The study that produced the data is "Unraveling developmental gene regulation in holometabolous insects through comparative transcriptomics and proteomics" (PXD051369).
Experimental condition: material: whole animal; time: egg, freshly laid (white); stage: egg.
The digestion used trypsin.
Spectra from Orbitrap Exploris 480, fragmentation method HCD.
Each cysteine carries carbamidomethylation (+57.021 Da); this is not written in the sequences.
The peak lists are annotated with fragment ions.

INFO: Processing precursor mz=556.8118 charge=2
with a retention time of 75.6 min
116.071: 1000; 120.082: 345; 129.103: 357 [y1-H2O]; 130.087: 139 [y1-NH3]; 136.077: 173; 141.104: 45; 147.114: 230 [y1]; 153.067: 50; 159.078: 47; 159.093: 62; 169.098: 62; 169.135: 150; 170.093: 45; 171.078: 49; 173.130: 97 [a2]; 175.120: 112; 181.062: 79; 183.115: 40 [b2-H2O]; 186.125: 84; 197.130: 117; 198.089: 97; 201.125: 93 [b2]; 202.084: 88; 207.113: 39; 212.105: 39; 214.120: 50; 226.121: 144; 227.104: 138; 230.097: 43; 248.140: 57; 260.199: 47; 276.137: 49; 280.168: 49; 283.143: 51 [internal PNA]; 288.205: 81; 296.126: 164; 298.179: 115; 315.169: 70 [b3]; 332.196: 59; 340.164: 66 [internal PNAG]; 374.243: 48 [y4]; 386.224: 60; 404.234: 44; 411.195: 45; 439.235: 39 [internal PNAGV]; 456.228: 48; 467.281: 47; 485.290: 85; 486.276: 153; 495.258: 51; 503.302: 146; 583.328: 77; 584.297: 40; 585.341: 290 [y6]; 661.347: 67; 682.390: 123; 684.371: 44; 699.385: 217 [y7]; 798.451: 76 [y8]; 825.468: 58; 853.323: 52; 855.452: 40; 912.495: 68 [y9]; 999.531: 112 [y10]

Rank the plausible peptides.
ISNVNPNAGVK (near certain)

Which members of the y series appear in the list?
y1, y4, y6, y7, y8, y9 and y10.

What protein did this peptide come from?
Apolipophorins (A0A8R2AHC4), residues 196 to 206; the same sequence is also encoded elsewhere (other genes: 2).

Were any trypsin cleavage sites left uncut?
It has none.

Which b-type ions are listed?
b2 and b3.